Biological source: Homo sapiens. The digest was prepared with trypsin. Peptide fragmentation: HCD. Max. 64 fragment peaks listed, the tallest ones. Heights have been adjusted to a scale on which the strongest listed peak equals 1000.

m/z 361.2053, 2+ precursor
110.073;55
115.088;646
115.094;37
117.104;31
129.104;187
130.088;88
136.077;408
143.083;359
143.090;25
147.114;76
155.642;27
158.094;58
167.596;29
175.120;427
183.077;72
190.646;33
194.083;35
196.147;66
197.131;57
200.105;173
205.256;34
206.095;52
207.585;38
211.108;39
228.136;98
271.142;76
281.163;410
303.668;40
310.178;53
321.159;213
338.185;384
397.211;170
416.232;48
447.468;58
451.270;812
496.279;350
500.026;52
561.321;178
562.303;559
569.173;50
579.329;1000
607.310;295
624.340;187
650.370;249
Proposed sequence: AAQLYR
How sure: 0.80
Alternative assignments: AAQIYR, probability 0.15
The I/L forms fit the peaks equally well.
Measured neutral mass: 720.396 Da
Fragment annotation, taking the likeliest candidate: a2+ = 115.088 | Y immonium = 136.077 | b2+ = 143.083 | y1-NH3+ = 158.094 | y1+ = 175.120 | AQ internal = 200.105 | b3+ = 271.142 | y2-NH3+ = 321.159 | y2+ = 338.185 | y3+ = 451.270 | y4-H2O+ = 561.321 | y4-NH3+ = 562.303 | y4+ = 579.329 | y5+ = 650.370